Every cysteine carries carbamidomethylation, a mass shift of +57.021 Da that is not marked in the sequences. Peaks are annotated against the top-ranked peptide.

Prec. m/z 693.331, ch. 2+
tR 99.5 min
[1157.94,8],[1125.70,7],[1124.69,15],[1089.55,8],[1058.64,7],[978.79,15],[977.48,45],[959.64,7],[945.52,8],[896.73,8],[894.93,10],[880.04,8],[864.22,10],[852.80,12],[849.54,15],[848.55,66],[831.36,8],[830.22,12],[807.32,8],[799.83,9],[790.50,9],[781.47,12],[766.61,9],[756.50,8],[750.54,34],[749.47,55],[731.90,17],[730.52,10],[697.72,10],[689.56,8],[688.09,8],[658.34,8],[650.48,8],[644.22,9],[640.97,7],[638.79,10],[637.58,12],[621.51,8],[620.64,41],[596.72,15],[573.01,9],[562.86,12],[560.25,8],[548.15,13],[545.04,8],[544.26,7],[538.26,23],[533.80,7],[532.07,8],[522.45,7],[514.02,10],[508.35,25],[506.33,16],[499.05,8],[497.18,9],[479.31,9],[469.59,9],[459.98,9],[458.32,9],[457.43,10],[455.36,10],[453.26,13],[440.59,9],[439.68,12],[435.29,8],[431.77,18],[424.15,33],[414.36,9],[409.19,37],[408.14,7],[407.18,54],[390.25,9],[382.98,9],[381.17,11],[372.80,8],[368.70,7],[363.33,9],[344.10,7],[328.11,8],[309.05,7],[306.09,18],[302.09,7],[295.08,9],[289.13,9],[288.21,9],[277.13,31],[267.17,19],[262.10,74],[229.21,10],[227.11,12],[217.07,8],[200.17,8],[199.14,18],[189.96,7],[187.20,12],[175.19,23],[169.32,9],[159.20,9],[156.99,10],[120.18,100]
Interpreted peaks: 120.18 is immonium F; 175.19 is y1; 262.10 is b2; 288.21 is y2-H2O; 306.09 is y2; 381.17 is a3; 390.25 is y3-NH3; 407.18 is y3; 408.14 is y3 isotope; 409.19 is b3; 506.33 is y4; 538.26 is b4; 562.86 is y9++; 620.64 is y5; 621.51 is y5 isotope; 749.47 is y6; 750.54 is y6 isotope; 848.55 is y7; 849.54 is y7 isotope; 959.64 is y8-H2O; 977.48 is y8; 1124.69 is y9; 1125.70 is y9 isotope
Match: (carb)-AFFEVENVTMR
Posterior probability: 90%
Intensity explained: 46%; Bond coverage: 9 of 10; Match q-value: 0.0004

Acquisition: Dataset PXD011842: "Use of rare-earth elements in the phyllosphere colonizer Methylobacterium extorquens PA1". The sample was obtained from Methylorubrum extorquens PA1. The digesting enzyme was trypsin. For these measurements the instrument was Orbitrap Fusion and fragmentation was done by HCD. The fragment scans are low resolution (about ±0.5 m/z).